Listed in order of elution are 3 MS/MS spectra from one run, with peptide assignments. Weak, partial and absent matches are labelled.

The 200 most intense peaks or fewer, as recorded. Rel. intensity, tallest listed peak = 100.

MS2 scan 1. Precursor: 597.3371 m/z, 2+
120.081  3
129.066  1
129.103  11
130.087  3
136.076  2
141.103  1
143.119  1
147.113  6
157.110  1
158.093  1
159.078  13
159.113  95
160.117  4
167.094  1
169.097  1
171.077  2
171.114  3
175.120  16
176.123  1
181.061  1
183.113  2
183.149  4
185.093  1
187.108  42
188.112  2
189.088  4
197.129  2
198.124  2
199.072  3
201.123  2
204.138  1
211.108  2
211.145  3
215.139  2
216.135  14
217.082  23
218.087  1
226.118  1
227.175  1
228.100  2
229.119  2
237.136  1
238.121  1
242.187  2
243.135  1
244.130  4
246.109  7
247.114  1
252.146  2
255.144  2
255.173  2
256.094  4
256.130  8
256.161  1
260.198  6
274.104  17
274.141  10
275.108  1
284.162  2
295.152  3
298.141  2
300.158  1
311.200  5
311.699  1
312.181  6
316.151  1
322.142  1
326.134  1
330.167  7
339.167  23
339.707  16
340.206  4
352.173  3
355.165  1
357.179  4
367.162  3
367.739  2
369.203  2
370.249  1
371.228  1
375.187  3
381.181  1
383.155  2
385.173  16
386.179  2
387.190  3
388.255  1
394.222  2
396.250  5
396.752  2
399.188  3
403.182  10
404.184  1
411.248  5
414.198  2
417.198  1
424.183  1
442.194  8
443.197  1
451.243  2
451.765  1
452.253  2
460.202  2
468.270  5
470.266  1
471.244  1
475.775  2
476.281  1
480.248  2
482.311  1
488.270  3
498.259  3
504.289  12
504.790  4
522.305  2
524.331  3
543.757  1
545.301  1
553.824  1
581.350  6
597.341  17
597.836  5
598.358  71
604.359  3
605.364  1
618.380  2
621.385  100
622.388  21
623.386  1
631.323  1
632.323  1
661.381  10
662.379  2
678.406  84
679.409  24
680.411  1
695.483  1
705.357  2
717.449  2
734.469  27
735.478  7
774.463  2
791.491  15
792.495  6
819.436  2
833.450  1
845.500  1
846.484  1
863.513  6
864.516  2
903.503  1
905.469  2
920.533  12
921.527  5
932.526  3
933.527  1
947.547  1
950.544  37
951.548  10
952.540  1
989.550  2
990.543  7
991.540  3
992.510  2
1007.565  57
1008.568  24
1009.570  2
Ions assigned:
y1 +R	175.12
y2 +H[Carbamidomethyl]	369.20
y3 +V	468.27
y4 +I	581.35
y5 +P	678.41
y5^2	339.71
y6 +L	791.49
y6^2	396.25
y7 +E	920.53
y8 +S	1007.57
y8^2	504.29
y9^2 +V	553.82
b2 +SV	187.11
b3 +S	274.14
b4 +E	403.18
y1-H2O	157.11
y1-NH3	158.09
y2-NH3	352.17
y3-NH3	451.24
y5-NH3	661.38
y6-NH3	774.46
y7-NH3	903.50
y7-H2O^2	451.77
y7-NH3^2	452.25
y8-H2O	989.55
y8-NH3	990.54
b2-H2O	169.10
b3-H2O	256.13
b4-H2O	385.17
b5-H2O	498.26
a2	159.11
a4	375.19
precursor^2	597.34
int. LP-CO	183.15
int. SE-CO	189.09
int. SE-H2O	199.07
int. LP	211.15
int. EL-CO	215.14
int. SE	217.08
int. EL	243.14
int. VSE-H2O	298.14
int. VSE	316.15
int. SEL	330.17
a2 iso1	160.12
y1 iso1	176.12
b2 iso1	188.11
int. SE iso1	218.09
y5^2 iso1	340.21
b4-H2O iso1	386.18
y6^2 iso1	396.75
b4 iso1	404.18
y8^2 iso1	504.79
y5-NH3 iso1	662.38
y5 iso1	679.41
y5 iso2	680.41
y6 iso1	792.50
y8-NH3 iso1	991.54
y8 iso1	1008.57
y8 iso2	1009.57
Peptide candidates:
1. SVSELPIVH[Carbamidomethyl]R (moderate)

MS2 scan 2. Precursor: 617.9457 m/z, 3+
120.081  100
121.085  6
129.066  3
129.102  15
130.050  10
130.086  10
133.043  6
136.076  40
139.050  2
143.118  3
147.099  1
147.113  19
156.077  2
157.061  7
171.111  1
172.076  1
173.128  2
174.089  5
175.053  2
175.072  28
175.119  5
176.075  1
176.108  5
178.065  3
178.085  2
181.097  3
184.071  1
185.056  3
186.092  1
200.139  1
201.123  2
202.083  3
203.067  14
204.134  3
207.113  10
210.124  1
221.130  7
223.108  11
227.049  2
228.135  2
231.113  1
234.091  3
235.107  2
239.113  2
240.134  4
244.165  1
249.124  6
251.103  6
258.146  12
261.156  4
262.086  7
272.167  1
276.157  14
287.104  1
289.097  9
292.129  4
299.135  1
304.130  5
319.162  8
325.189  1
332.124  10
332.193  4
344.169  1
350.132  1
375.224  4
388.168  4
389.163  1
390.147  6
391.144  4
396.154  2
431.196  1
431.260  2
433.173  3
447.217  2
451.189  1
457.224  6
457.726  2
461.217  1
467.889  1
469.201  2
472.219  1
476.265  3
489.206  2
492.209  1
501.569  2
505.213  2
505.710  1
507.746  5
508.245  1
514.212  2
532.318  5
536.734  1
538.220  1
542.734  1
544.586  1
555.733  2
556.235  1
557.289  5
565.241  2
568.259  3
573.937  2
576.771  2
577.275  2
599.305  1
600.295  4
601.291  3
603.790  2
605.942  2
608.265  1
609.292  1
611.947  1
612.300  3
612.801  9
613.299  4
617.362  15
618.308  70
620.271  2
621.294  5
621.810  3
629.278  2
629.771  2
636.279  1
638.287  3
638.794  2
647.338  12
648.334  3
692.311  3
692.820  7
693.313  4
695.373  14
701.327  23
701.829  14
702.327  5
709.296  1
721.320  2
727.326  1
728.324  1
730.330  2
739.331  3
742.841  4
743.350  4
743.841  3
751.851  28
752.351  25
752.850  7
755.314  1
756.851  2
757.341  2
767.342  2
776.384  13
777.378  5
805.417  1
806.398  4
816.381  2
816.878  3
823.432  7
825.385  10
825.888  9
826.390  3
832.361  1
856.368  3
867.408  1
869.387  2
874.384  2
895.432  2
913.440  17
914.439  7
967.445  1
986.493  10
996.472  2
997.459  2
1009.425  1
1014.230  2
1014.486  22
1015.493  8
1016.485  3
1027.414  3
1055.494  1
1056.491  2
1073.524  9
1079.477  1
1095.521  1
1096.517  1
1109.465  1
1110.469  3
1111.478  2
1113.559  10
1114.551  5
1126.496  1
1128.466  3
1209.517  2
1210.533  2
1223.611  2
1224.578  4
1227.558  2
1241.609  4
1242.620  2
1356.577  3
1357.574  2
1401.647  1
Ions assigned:
y1 +K	147.11
y2 +E	276.16
y3 +V	375.22
y6 +GNT	647.34
y7 +E	776.38
y8 +H	913.44
y8^2	457.22
y9 +T	1014.49
y9^2	507.75
y10 +V	1113.56
y11 +Q	1241.61
y12 +C[Carbamidomethyl]	1401.65
y12^2	701.33
y13^2 +T	751.85
y13^3	501.57
y14^2 +F	825.39
b2 +N[Deamidated]S	203.07
b3 +F	350.13
b4 +T	451.19
y1-H2O	129.10
y1-NH3	130.09
y2-H2O	258.15
y8-H2O	895.43
y9-H2O	996.47
y9-NH3	997.46
y11-H2O	1223.61
y11-NH3	1224.58
y11-H2O^2	612.30
y11-NH3^2	612.80
y12-NH3^2	692.82
y13-H2O^2	742.84
y14-H2O^2	816.38
y14-NH3^2	816.88
b2-H2O	185.06
b3-H2O	332.12
b4-H2O	433.17
a2	175.07
precursor-H2O^3	611.95
int. VT-CO	173.13
int. QV-CO	200.14
int. VT	201.12
int. SF-CO	207.11
int. FT-CO	221.13
int. QV	228.14
int. FT-H2O	231.11
int. TC[Carbamidomethyl]-CO	234.09
int. SF	235.11
int. TH	239.11
int. FT	249.12
int. TC[Carbamidomethyl]	262.09
int. C[Carbamidomethyl]Q	289.10
int. C[Carbamidomethyl]QV	388.17
int. TC[Carbamidomethyl]Q	390.15
imm(F)	120.08
imm(C(cam))	133.04
imm(F) iso1	121.09
a2 iso1	176.08
y8^2 iso1	457.73
y9^2 iso1	508.25
y11-NH3^2 iso1	613.30
y12^2 iso1	701.83
y12^2 iso2	702.33
y13-H2O^2 iso1	743.35
y13^2 iso1	752.35
y13^2 iso2	752.85
y14^2 iso1	825.89
y14^2 iso2	826.39
y8 iso1	914.44
y9 iso1	1015.49
y11 iso1	1242.62
Peptide candidates:
1. N[Deamidated]SFTC[Carbamidomethyl]QVTHEGNTVEK (high)

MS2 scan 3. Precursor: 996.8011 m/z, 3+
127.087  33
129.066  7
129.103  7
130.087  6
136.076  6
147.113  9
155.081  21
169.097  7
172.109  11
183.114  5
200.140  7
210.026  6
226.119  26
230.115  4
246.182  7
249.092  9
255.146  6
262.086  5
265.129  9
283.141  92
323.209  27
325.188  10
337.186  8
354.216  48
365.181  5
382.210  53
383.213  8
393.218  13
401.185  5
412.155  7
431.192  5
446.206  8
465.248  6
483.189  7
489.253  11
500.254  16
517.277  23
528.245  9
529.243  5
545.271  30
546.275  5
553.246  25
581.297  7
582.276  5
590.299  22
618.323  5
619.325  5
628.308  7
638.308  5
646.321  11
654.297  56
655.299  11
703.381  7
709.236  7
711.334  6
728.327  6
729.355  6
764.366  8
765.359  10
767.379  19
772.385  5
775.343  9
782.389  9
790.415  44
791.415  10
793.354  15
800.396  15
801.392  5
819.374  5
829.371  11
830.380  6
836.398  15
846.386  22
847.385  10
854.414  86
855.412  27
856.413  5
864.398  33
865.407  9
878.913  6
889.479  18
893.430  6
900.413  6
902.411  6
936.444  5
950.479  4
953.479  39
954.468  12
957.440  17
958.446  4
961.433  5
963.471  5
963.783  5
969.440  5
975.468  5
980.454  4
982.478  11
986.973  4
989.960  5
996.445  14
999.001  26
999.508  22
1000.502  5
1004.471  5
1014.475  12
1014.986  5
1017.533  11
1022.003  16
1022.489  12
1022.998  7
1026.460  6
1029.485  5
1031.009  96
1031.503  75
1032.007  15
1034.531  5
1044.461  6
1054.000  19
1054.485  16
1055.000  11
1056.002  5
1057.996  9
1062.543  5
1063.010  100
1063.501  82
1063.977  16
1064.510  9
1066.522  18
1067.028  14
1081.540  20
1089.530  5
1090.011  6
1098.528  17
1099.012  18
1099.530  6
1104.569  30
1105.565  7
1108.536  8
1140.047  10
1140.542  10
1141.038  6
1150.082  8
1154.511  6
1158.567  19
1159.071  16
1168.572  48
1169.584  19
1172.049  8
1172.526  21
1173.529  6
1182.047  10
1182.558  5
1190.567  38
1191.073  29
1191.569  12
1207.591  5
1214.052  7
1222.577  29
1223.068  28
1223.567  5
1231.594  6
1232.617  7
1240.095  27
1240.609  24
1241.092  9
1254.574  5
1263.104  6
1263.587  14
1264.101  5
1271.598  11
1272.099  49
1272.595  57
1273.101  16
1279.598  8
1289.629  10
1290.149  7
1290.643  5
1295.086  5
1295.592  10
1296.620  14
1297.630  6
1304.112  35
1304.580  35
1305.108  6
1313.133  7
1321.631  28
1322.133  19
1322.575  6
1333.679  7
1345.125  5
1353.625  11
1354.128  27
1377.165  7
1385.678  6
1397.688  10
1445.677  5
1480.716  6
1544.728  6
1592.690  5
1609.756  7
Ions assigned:
y1 +K	147.11
y2 +V	246.18
y3 +M[Oxidation]	393.22
y4 +C[Carbamidomethyl]	553.25
y5 +T	654.30
y6 +I	767.38
y7 +S	854.41
y8 +V	953.48
y9 +Q	1081.54
y10 +S	1168.57
y11 +Q	1296.62
y12 +T	1397.69
y17^2	1022.49
y20^2 +MAP	1172.05
y21^2 +T	1222.58
y22^2 +Y	1304.11
y23^2 +V	1353.63
b2 +GP	155.08
b3 +Q	283.14
b4 +V	382.21
b5 +Y	545.27
b6 +T	646.32
y1-H2O	129.10
y1-NH3	130.09
y4-CH4SO	489.25
y5-CH4SO	590.30
y6-CH4SO	703.38
y7-CH4SO	790.42
y7-H2O	836.40
y8-CH4SO	889.48
y8-NH3	936.44
y10-CH4SO	1104.57
y11-NH3	1279.60
y12-CH4SO	1333.68
y20-CH4SO^2	1140.05
y21-CH4SO^2	1190.57
y21-NH3^2	1214.05
y22-CH4SO^2	1272.10
y22-H2O^2	1295.09
y22-NH3^2	1295.59
y23-CH4SO^2	1321.63
y23-NH3^2	1345.13
b3-H2O	265.13
b4-NH3	365.18
b5-NH3	528.25
b6-H2O	628.31
b16-NH3^2	902.41
a2	127.09
a3	255.15
a4	354.22
a5	517.28
a6	618.32
precursor-CH4SO^3	975.47
int. PPK	323.21
int. PQV	325.19
int. TMAP	401.19
int. PPKEE	581.30
imm(Y)	136.08
b4 iso1	383.21
b5-NH3 iso1	529.24
b5 iso1	546.28
y5 iso1	655.30
y7-CH4SO iso1	791.42
y7 iso1	855.41
y7 iso2	856.41
y17^2 iso1	1023.00
y10-CH4SO iso1	1105.57
y20-CH4SO^2 iso1	1140.54
y20-CH4SO^2 iso2	1141.04
y10 iso1	1169.58
y21-CH4SO^2 iso1	1191.07
y21-CH4SO^2 iso2	1191.57
y22-CH4SO^2 iso1	1272.60
y22-CH4SO^2 iso2	1273.10
y11 iso1	1297.63
y23-CH4SO^2 iso1	1322.13
y23^2 iso1	1354.13
Peptide candidates:
1. GPQVYTMAPPKEEM[Dioxidation]TQSQVSITC[Carbamidomethyl]M[Oxidation]VK (moderate)
2. GPQVYTM[Dioxidation]APPKEEMTQSQVSITC[Carbamidomethyl]M[Oxidation]VK (very low)
Too few site-determining ions to place the modification firmly.

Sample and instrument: Species sampled: Homo sapiens. The study identifies proteins that interact with GPX4. A375 and 293T cells were infected with lentivirus encoding Flag-GPX4 or empty vector, and Flag-tagged complexes were enriched with anti-Flag magnetic beads and analysed by LC-MS/MS, with the empty vector as pull-down control in each cell line. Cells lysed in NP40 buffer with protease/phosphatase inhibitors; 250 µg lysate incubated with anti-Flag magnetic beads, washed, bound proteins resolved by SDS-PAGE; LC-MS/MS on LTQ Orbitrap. Sample conditions: strain: HEK293T; material: cell lysate; genotype: overexpression of Flag-GPX4; extract: anti-Flag immunoprecipitation. Proteolytic enzyme: trypsin. The instrument in this experiment was LTQ Orbitrap; ions were fragmented by HCD.